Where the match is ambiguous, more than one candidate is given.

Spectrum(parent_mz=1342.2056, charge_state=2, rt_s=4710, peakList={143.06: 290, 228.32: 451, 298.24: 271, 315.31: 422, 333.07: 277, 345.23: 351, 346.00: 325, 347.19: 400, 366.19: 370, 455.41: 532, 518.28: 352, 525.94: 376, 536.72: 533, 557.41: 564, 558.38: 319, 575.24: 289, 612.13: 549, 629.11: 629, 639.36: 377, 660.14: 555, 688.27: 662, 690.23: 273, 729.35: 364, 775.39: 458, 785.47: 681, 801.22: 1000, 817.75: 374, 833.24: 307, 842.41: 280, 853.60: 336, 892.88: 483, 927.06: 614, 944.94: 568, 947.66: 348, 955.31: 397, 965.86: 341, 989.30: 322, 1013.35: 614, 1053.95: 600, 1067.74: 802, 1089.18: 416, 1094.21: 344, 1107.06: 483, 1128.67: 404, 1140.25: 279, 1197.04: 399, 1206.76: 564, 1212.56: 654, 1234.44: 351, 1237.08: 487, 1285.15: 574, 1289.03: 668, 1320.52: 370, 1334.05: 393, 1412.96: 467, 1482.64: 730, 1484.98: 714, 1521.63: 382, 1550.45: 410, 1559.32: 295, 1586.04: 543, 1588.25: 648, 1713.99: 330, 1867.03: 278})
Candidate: VSGVECLIVANDATVKGGSYYPITVK (confidence 90%)
Calculated monoisotopic mass: 2682.3939 Da | Error: +1.0 ppm | Explained intensity: 15% | Backbone bonds with an ion: 8 of 25 | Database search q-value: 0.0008 | Observed mass: 2682.397 Da | Stretches of unproven order: V1-C6, V9-A13, T14-V15, K16-G18, S19-Y21, P22-I23, T24-K26
Marked peaks: y3 +TVK = 347.19, y5 +PI = 557.41, y11 = 1212.56, y13 +TV = 1412.96, b6 = 575.24, b7 +L = 688.27, b8 +I = 801.22, b18 = 1713.99

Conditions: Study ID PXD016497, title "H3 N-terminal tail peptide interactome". organism=Xenopus laevis. Recorded for this sample: material: egg extract; extract: biotinylated H3.3 N-terminal tail peptide pull-down, streptavidin beads. Protease used: trypsin. Mass spectrometer Orbitrap Fusion, fragmentation HCD. Expect fragment mass errors of up to 0.5 m/z.